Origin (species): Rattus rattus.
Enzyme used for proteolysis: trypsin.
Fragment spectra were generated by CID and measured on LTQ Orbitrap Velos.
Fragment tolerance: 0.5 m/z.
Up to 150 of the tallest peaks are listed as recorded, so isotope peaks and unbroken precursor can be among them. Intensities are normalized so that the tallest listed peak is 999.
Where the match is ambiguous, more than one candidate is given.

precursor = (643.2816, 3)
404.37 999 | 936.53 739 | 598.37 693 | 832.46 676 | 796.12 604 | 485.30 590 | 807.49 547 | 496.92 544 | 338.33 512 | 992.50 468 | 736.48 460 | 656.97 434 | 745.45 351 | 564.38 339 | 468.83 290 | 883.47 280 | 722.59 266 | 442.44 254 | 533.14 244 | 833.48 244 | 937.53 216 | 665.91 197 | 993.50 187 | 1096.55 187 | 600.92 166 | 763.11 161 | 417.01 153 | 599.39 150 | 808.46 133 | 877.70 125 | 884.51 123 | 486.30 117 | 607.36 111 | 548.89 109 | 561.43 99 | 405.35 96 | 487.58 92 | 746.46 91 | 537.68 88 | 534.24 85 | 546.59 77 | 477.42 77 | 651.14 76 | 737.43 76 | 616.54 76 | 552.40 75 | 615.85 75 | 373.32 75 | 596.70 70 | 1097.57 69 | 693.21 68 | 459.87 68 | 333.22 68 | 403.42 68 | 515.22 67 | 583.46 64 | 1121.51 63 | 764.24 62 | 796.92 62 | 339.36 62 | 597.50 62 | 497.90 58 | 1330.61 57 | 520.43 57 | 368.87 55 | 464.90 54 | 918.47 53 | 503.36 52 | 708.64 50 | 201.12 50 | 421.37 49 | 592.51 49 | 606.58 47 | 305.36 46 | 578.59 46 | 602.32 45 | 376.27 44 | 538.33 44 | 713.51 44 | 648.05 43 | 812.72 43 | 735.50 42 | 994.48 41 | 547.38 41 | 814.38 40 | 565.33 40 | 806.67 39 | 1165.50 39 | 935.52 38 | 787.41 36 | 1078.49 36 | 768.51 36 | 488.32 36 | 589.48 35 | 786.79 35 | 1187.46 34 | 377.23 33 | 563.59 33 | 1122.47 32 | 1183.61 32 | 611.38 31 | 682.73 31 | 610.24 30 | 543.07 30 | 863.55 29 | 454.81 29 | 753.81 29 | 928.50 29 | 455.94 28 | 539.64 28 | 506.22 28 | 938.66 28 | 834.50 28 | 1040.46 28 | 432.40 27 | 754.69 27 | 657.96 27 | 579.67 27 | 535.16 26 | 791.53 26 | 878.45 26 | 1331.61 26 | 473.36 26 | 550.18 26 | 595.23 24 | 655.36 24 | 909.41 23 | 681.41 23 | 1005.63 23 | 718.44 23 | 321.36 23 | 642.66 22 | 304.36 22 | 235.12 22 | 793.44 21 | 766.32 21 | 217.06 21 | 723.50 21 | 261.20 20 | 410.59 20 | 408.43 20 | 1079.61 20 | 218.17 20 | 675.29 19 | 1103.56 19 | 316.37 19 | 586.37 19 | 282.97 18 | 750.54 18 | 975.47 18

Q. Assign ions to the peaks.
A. 338.33 (y2), 404.37 (b1), 405.35 (b1 isotope), 417.01 (y6 2+), 468.83 (b6 2+), 485.30 (y3), 486.30 (y3 isotope), 496.92 (y7 2+), 548.89 (b7 2+), 561.43 (y8 2+), 564.38 (b2), 565.33 (b2 isotope), 598.37 (y4), 599.39 (y4 isotope), 656.97 (b9-H2O 2+), 665.91 (b9 2+), 718.44 (b4-H2O), 722.59 (b10 2+), 736.48 (b4), 737.43 (b4 isotope), 745.45 (y5), 746.46 (y5 isotope), 763.11 (y12 2+), 796.12 (b11 2+), 807.49 (b5), 808.46 (b5 isotope), 832.46 (y6), 833.48 (y6 isotope), 877.70 (b12 2+), 936.53 (b6), 937.53 (b6 isotope), 992.50 (y7), 993.50 (y7 isotope), 1096.55 (b7), 1097.57 (b7 isotope), 1121.51 (y8), 1122.47 (y8 isotope), 1183.61 (b8), 1330.61 (b9), 1331.61 (b9 isotope)

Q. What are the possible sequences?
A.
#1 [iTRAQ8plex]-VC[Carbamidomethyl]GDAEC[Carbamidomethyl]SM[Oxidation]LM[Oxidation]YR (0.99)

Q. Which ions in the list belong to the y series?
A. y2, y3, y4, y5, y6, y7, y8 and y12.